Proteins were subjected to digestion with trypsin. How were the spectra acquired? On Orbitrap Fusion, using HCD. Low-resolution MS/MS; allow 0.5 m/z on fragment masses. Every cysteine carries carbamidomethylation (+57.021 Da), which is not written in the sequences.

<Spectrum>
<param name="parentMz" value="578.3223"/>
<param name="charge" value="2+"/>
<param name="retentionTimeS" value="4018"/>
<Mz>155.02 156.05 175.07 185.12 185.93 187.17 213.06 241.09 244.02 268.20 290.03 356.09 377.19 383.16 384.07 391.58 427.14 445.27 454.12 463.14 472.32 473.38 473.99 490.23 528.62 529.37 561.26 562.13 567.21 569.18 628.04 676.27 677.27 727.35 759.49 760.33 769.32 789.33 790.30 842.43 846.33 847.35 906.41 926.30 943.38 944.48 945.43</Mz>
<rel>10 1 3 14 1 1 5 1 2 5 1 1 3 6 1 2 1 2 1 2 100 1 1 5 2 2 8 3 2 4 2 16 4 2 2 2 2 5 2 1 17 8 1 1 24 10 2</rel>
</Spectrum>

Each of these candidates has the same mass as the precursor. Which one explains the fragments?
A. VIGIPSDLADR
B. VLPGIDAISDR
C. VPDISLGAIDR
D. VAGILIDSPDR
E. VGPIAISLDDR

Select B (VLPGIDAISDR).

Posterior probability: 0.99
Peak annotations: 472.32 [y9++] | 943.38 [y9] | 846.33 [y8] | 676.27 [y6] | 185.12 [a2] | 944.48 [y9 isotope] | 561.26 [y5] | 847.35 [y8 isotope] | 789.33 [y7] | 213.06 [b2] | 490.23 [y4] | 569.18 [parent-H2O++] | 677.27 [y6 isotope] | 175.07 [y1] | 377.19 [y3] | 562.13 [y5 isotope] | 790.30 [y7 isotope] | 528.62 [y10++]